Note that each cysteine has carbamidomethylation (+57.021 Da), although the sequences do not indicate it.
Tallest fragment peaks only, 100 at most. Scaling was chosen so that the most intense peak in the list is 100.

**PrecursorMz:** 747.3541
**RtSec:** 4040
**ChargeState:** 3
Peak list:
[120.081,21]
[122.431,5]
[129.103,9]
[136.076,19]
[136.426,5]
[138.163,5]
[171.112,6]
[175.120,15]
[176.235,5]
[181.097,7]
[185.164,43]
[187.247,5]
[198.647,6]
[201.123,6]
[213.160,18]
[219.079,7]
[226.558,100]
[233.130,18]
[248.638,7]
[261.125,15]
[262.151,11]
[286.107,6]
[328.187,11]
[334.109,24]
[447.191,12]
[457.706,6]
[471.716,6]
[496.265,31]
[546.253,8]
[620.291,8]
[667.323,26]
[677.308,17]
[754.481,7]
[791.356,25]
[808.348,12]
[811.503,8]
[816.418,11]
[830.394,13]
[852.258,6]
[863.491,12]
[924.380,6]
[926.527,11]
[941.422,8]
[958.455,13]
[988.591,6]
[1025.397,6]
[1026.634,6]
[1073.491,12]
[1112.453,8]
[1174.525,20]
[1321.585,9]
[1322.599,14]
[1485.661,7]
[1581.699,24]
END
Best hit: VLDAM(ox)LPYFTDQYGNPHSR [near certain]
PTMs: oxidation on M5; Calculated mass: 2239.0368 Da; Precursor mass error: +1.6 ppm; Share of listed intensity explained: 58%; Bond coverage: 13 of 18; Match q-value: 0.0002; Observed mass: 2239.040 Da
Marked peaks:
175.12,y1
262.15,y2
496.27,y4
248.64,y4^2+
667.32,y6
830.39,y7
958.46,y8
1073.49,y9
1174.53,y10
1321.59,y11
1581.70,y13
791.36,y13^2+
213.16,b2
328.19,b3
546.25,b5
941.42,y8-17
185.16,a2
219.08,internal AM(ox)
233.13,internal PY-28
261.13,internal PY
334.11,internal DAM(ox)
447.19,internal LDAM(ox)
120.08,imm. F
136.08,imm. Y
1322.60,y11 M+1

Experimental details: Origin (species): Fomitopsis pinicola. Digestion: trypsin. Analysis was carried out on Orbitrap Exploris 480.